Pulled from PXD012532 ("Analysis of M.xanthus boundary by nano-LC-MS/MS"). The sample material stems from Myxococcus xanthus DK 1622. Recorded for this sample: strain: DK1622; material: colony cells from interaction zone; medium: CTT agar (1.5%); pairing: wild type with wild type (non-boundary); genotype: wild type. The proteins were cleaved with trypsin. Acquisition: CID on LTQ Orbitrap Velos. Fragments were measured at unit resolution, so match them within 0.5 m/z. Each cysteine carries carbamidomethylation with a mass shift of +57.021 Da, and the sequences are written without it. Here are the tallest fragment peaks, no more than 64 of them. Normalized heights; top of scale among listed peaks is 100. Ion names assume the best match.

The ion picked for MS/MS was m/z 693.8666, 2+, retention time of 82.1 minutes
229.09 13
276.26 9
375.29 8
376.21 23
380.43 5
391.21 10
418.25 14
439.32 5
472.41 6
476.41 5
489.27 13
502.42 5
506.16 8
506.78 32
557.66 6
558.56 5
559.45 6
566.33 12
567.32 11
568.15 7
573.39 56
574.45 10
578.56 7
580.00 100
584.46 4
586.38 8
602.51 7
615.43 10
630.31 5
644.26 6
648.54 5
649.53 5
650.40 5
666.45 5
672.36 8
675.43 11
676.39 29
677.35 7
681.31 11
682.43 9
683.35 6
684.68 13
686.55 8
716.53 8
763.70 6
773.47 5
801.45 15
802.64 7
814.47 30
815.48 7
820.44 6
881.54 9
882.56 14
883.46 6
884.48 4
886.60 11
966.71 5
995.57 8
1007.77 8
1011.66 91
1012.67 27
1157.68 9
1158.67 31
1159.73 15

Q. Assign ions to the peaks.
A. 229.09 is b2+; 276.26 is y2+; 376.21 is b3+; 476.41 is y4+; 573.39 is y5+; 574.45 is y5+ isotope; 580.00 is y10++; 586.38 is b5+; 686.55 is y6+; 801.45 is y7+; 802.64 is y7+ isotope; 814.47 is b7+; 815.48 is b7+ isotope; 1011.66 is y9+; 1012.67 is y9+ isotope; 1158.67 is y10+; 1159.73 is y10+ isotope

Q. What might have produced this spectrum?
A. VEFPLDLPAETR
Conf.: 99%
Close rivals: none in contention

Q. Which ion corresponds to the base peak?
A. m/z 580.00 corresponds to y10++, i.e. the last 10 residues (FPLDLPAETR), charge 2+.

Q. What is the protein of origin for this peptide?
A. Uncharacterized protein (MXAN_7004, Q1CWV6), residues 46 to 57.

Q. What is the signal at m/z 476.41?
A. Identity of m/z 476.41: y4+ - the last 4 residues (AETR), charge 1+.